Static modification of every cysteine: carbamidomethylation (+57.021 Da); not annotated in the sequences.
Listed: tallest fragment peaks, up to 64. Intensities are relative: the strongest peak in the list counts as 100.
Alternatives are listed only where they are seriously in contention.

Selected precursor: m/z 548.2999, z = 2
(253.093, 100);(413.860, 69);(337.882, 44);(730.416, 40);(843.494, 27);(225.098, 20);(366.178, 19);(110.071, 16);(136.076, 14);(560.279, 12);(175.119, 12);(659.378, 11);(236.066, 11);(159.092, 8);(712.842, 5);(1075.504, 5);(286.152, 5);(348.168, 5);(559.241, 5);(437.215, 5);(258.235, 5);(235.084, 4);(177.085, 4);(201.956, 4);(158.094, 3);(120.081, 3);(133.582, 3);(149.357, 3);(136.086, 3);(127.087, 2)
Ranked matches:
- DHLASVAVQR (confidence 0.90)
PTMs: none | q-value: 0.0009 | Residues the ladder does not order: D1-H2, S5-Q9
Marked peaks: 110.071 Imm-H; 158.094 y1-NH3; 175.119 y1; 225.098 a2; 235.084 b2-H2O; 253.093 b2; 286.152 y2-NH3; 348.168 b3-H2O; 366.178 b3; 437.215 b4; 659.378 y6; 730.416 y7; 843.494 y8

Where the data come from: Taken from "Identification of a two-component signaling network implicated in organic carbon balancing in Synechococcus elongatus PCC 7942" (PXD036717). Organism of origin: Synechococcus elongatus PCC 7942 = FACHB-805. Recorded for this sample: strain: PCC 7942; material: cells; genotype: sucrose export strain (CscB-SPS); extract: streptavidin-enriched biotinylated proteins; comparison: ManS-APEX2 bait versus parent strain without fusion. Enzymatic digestion was performed using trypsin. Recorded on Q Exactive. Peaks come from MaxQuant's processed lists, in which most multiply charged fragments are given as 1+.